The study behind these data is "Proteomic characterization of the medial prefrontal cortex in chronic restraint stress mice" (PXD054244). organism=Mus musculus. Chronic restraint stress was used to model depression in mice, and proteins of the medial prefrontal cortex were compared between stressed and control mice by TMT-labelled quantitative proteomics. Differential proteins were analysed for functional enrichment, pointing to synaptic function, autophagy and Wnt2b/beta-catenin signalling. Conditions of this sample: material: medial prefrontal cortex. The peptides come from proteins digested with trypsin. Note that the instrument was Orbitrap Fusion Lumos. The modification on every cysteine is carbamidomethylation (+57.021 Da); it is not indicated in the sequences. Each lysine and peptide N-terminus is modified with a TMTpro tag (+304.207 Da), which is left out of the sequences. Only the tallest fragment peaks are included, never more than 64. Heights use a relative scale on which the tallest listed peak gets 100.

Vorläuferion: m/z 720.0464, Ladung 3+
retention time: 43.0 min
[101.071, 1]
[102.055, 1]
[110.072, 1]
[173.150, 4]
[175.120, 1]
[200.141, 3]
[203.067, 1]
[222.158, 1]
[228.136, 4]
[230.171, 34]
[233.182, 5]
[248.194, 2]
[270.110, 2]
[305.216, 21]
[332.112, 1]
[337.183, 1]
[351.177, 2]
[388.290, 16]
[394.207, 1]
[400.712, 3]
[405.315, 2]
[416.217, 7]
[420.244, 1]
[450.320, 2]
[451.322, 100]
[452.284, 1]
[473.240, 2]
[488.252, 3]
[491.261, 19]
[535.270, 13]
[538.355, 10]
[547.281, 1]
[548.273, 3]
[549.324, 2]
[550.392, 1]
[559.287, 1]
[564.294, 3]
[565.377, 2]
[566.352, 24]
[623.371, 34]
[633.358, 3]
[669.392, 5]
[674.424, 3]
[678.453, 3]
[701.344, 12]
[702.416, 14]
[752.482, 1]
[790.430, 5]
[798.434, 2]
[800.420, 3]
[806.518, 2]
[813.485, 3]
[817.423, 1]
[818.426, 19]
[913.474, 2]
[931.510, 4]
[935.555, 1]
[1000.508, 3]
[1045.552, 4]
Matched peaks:
ion	m/z
y1 +K	451.322
y2 +S	538.355
y3 +M	669.392
y4 +E	798.434
y5 +D	913.474
y6 +S	1000.508
b1 +D	420.244
b2 +D	535.270
b5 +PSV	818.426
b6 +I	931.510
b7 +N	1045.552
b4-18	701.344
b5-18	800.420
a5	790.430
int. IN-28	200.141
int. SD	203.067
int. IN	228.136
int. SDE	332.112
imm. E	102.055
cleaved tag	305.216
Likeliest peptide: DDPSVINISDEMSK [very strong, 99%]
Mods: only the fixed ones
Precursor error: +2.5 ppm
Organism: Mus musculus
Order taken from the database: P3-V5
Probable co-eluting peptide: FLLQESQQETTVK [z=3] - y2 550.392, b3 678.453, y4 752.482, b4 806.518, b5 935.555